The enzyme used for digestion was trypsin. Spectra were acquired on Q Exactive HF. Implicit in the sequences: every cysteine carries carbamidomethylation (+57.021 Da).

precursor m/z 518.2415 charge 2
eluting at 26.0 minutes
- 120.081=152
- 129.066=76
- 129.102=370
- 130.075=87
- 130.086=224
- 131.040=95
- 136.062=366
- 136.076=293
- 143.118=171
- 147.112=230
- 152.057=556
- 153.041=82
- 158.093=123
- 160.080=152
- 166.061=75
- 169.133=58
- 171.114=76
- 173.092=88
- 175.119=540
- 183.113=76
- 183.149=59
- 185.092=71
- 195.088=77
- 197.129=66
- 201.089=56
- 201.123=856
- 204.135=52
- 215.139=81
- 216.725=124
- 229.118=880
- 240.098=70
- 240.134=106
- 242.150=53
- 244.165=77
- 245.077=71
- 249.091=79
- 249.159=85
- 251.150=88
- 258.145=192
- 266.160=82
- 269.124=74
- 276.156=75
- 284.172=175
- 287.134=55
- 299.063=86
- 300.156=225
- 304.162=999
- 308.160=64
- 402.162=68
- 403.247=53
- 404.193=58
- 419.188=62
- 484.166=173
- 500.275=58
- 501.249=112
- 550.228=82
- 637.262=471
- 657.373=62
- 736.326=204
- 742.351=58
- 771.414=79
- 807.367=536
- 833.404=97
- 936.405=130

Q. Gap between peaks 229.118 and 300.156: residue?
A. It works out to 71.038, which fits alanine (A) (residue mass 71.037).

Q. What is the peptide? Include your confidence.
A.
* VEAVSMDER, probability 0.99

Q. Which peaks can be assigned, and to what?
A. 175.119 = y1 | 304.162 = y2 | 419.188 = y3 | 550.228 = y4 | 637.262 = y5 | 736.326 = y6 | 807.367 = y7 | 936.405 = y8 | 229.118 = b2 | 300.156 = b3 | 158.093 = y1-NH3 | 287.134 = y2-NH3 | 402.162 = y3-NH3 | 201.123 = a2 | 143.118 = int AV-CO | 171.114 = int AV | 173.092 = int EA-CO | 201.089 = int EA | 240.134 = int AVS-H2O | 245.077 = int DE | 258.145 = int AVS

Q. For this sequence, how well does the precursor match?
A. From the calculated m/z, 518.2424, an error of -1.7 ppm follows.

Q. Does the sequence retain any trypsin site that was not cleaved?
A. It has none.

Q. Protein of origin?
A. Ribonuclease R (rnr, B4F273, Proteus mirabilis), residues 711 to 719.

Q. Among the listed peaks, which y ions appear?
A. y1, y2, y3, y4, y5, y6, y7 and y8.